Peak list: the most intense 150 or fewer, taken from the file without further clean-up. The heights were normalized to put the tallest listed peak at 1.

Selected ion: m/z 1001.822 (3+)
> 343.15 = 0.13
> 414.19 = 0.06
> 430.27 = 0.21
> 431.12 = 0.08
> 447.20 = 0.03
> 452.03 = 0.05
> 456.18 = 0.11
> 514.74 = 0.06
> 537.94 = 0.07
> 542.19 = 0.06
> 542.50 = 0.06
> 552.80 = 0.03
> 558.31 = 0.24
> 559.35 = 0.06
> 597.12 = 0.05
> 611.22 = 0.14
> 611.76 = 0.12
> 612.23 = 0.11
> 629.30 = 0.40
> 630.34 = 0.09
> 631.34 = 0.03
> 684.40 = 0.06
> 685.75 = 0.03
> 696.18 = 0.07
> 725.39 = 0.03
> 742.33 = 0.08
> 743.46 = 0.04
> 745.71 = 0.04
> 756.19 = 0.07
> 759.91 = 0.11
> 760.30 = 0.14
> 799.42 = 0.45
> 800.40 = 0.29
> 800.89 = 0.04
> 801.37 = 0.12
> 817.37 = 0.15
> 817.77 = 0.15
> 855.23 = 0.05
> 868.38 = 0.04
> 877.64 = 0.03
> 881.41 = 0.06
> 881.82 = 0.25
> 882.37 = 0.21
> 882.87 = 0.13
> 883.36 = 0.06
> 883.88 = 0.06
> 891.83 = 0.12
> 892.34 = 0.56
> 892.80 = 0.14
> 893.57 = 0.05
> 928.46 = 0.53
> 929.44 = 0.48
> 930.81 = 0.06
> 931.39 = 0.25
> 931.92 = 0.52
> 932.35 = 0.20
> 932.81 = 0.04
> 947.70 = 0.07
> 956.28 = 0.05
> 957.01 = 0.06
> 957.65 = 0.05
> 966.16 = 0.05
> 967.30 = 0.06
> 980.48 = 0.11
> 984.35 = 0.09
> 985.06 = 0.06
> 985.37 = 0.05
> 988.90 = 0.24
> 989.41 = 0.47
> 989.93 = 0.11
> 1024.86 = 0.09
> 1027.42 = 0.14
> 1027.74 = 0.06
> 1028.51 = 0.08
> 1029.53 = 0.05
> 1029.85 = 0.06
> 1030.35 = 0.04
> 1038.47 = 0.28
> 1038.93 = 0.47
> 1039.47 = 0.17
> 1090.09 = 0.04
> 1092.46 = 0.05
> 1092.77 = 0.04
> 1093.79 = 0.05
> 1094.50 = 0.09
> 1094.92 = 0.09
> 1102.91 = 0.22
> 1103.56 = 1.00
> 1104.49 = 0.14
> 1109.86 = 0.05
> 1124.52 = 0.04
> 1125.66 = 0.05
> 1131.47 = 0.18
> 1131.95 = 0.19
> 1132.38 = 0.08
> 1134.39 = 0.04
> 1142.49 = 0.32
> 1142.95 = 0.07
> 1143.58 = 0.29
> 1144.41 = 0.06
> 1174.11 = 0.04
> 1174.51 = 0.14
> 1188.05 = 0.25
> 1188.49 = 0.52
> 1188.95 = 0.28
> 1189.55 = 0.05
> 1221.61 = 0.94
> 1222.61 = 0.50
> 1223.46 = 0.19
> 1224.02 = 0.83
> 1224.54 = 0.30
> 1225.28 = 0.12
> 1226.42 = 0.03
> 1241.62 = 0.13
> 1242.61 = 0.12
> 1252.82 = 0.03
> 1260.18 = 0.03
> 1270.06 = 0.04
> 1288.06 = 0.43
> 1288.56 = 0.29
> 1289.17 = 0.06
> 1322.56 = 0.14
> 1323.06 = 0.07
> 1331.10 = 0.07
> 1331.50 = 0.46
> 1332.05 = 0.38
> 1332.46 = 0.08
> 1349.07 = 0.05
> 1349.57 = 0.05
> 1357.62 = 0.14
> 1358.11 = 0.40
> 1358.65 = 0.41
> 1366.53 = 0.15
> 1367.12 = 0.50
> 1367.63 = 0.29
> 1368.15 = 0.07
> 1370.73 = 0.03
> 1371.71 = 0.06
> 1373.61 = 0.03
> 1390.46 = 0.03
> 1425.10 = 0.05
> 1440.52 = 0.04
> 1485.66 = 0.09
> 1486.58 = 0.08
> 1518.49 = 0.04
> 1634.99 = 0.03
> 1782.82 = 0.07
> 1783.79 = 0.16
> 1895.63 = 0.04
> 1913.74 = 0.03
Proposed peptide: (+304.21)-HLETGSYEPAEDEVDVEGLAQSAPR (prob. 99%)
PTMs: a TMTpro tag on the N-terminus
Theoretical neutral mass: 3002.4430 Da
Cleavages seen: 17 of 24
From protein: Vitamin B12-dependent ribonucleotide reductase (KY5_5933, A0A291QGW1)
Position in protein: 870-894
Observed mass: 3002.444 Da
Interpreted peaks: 343.15: y3, 430.27: y4, 558.31: y5, 629.30: y6, 742.33: y7, 799.42: y8, 928.46: y9, 1027.42: y10, 1142.49: y11, 1241.62: y12, 1370.73: y13, 685.75: y13^2, 1485.66: y14, 1782.82: y17, 892.34: y17^2, 1225.28: y23^2, 684.40: b3, 1092.46: b7, 1221.61: b8, 611.76: b8^2, 760.30: b11^2, 817.37: b12^2, 881.82: b13^2, 931.92: b14^2, 989.41: b15^2, 1038.93: b16^2, 1102.91: b17^2, 1131.95: b18^2, 1188.49: b19^2, 1224.02: b20^2, 1288.06: b21^2, 1331.50: b22^2, 1367.12: b23^2, 725.39: y7-17, 1124.52: y11-18, 1371.71: b10-18, 1357.62: b23-18^2, 414.19: a1, 1322.56: b22-17^2 or b22-18^2, 431.12: y4 isotope, 559.35: y5 isotope, 630.34: y6 isotope, 800.40: y8 isotope, 1222.61: b8 isotope, 1242.61: y12 isotope, 1486.58: y14 isotope

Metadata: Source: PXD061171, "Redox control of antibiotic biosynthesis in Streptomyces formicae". The sample analysed here came from Streptomyces formicae. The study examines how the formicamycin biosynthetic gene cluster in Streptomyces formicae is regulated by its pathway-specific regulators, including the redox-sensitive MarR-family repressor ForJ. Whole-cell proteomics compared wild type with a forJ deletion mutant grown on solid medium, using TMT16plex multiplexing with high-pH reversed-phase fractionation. Biomass from SFM agar (5 days, cellophane) lysed in SDS, chloroform/methanol precipitation, trypsin digestion in SDC, TMT16plex labelling, pooled, high-pH reversed-phase fractionation, LC-MS/MS on Orbitrap Eclipse. Recorded for this sample: material: whole-cell biomass; medium: SFM agar; time: 5 days growth. Digest: trypsin. Which instrument and fragmentation? Orbitrap Eclipse and CID. Low-resolution MS/MS; allow 0.5 m/z on fragment masses.